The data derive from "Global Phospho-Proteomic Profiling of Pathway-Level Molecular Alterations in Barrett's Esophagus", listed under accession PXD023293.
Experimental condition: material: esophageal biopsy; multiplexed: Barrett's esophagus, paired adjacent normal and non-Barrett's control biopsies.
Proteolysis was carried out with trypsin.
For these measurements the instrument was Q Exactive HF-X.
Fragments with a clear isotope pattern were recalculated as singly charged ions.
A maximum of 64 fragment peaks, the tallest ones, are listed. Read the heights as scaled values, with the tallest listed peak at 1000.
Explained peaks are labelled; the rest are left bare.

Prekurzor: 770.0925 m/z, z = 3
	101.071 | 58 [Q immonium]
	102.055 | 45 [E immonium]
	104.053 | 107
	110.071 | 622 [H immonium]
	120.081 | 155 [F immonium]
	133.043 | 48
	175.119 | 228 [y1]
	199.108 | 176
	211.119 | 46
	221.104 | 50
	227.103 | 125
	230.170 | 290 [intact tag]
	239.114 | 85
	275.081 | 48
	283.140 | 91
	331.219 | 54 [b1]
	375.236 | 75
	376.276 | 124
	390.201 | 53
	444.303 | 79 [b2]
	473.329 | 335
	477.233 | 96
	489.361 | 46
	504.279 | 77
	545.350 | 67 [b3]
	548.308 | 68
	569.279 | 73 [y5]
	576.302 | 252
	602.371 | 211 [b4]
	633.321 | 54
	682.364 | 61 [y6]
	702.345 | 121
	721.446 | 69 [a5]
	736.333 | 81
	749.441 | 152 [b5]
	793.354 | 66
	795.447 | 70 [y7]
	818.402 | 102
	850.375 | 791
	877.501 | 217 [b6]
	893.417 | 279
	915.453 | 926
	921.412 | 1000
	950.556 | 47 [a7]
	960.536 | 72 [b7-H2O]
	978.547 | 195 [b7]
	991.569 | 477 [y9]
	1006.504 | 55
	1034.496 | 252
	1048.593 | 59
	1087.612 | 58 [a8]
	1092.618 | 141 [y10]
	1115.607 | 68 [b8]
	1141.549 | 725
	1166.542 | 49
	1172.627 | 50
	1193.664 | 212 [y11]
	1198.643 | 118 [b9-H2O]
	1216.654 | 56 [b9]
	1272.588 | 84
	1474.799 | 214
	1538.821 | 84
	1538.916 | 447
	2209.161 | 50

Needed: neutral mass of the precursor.
2307.256 Da [(m/z − 1.00728) × 3].

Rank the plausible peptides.
1) (+229.16)-TITGFQTHTTPVLLAHGER - 0.99

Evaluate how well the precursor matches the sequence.
m/z (calc) = 770.0919; error = +0.8 ppm.

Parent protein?
26S proteasome non-ATPase regulatory subunit 2 (PSMD2, Q13200), residues 861 to 879.